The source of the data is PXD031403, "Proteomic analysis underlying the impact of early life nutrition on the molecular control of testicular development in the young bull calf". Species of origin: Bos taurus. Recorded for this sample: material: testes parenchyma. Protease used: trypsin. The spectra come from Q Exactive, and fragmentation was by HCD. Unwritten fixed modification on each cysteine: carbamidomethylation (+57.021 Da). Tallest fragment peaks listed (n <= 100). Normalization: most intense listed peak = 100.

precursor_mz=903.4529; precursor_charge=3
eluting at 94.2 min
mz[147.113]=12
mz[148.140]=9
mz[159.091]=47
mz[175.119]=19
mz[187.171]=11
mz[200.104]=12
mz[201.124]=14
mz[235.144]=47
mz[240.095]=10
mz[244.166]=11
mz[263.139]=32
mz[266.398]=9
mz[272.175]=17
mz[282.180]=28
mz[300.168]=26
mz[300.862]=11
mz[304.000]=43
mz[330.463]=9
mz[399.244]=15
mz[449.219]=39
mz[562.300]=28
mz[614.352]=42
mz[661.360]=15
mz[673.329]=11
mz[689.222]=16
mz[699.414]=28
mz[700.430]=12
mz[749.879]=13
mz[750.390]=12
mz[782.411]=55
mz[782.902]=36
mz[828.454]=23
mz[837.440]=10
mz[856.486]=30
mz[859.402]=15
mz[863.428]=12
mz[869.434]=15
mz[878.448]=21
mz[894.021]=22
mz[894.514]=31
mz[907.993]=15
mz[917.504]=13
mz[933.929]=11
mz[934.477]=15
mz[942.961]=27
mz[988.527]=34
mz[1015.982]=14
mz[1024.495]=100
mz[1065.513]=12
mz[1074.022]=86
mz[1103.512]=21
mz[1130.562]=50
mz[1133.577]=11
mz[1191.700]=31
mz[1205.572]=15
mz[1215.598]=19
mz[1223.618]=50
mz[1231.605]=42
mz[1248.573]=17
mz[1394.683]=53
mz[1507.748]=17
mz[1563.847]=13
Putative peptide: YVWLVYEQEGPLKCDEPILSNR
Conf.: 99%
Close rivals: none
Mods: only the fixed ones; Molecular formula: C123H186N30O37S; Calculated mass: 2707.3316 Da; Precursor error: +1.9 ppm; Intensity explained: 51%; Bonds covered: 12 of 21; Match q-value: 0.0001; Source protein: Phosphatidylethanolamine-binding protein 1 (PEBP1, P13696); Stretches of unproven order: Y1-V2, Q8-E9, G10-L12, C14-D15, P17-N21
Peak assignments:
159.09 → imm W
175.12 → y1+
201.12 → LS internal
235.14 → a2+
263.14 → b2+
272.18 → WL-CO internal
300.17 → WL internal
449.22 → b3+
562.30 → b4+
661.36 → b5+
699.41 → y6+
749.88 → y13++
828.45 → y7+
869.43 → y15-H2O++
878.45 → y15++
942.96 → y16++
1015.98 → y17-NH3++
1024.50 → y17++
1065.51 → y18-NH3++
1074.02 → y18++
1103.51 → y9+
1130.56 → y19++
1223.62 → y20++
1231.61 → y10+